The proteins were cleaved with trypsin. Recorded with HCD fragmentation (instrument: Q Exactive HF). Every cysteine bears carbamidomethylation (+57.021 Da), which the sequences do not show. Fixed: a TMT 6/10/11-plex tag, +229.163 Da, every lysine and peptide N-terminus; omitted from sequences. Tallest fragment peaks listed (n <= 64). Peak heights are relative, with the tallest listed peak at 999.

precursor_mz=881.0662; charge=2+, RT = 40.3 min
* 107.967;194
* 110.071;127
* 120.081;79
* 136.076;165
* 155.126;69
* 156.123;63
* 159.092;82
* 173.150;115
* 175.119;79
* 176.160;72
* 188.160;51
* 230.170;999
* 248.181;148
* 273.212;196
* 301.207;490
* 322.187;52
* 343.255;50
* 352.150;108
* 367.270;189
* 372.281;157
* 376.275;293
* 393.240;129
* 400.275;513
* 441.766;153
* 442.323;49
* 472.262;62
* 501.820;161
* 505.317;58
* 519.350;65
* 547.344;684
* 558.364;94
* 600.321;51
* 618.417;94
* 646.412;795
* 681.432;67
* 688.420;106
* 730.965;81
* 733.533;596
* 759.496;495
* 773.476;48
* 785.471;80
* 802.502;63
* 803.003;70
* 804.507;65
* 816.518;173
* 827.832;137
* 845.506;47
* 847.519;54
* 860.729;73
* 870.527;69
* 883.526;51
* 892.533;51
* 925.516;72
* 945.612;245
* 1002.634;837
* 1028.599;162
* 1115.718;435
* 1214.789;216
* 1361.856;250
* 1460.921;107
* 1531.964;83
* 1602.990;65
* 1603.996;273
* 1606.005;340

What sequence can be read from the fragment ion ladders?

The precursor, m/z 881.0662 with charge state 2+, has neutral mass 1760.118 Da.

y ions read from the C-terminal end; the starting point is water plus a proton (19.018):
y1 376.275: +357.257 = K(+229.16)
y2 733.533: +357.258 = K(+229.16)
y4 945.612: +212.079 = perhaps D + P (order unknown)
y5 1002.634: +57.022 = G
y6 1115.718: +113.084 = L/I
y7 1214.789: +99.071 = V
y8 1361.856: +147.067 = F
y9 1460.921: +99.065 = V
Going from the last y ion to the whole peptide (MH+): 300.20 = A with the terminal +229.16

Stepping through the b ions from the N-terminus, beginning from a proton (1.007):
b1 301.207: +300.200 = A with the terminal +229.16
b2 400.275: +99.068 = V
b3 547.344: +147.069 = F
b4 646.412: +99.068 = V
b5 759.496: +113.084 = L/I
b6 816.518: +57.022 = G
b8 1028.599: +212.081 = perhaps D + P (order unknown)
Whole peptide (MH+, less water) minus the last b ion: 714.52 = possibly K(+229.16) + K(+229.16)

From these steps alone: AVFVLG[gap 212.081]KK. Any L could be I.

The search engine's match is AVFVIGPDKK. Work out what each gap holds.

PD accounts for the 212.081 gap (calc. 212.080).
Whole peptide: calculated 1760.117 Da, measured 1760.118.

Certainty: 99%
Fragment ions:
m/z 230.170: intact tag
m/z 1002.634: y5
m/z 646.412: b4
m/z 547.344: b3
m/z 733.533: y2
m/z 400.275: b2
m/z 759.496: b5
m/z 301.207: b1
m/z 1115.718: y6
m/z 376.275: y1
m/z 1361.856: y8
m/z 945.612: y4
m/z 1214.789: y7
m/z 273.212: a1
m/z 816.518: b6
m/z 1028.599: b8
m/z 501.820: y5++
m/z 372.281: a2
m/z 1460.921: y9
m/z 618.417: a4
m/z 558.364: y6++
m/z 730.965: y9++
m/z 120.081: imm(F)
m/z 681.432: y8++
m/z 519.350: a3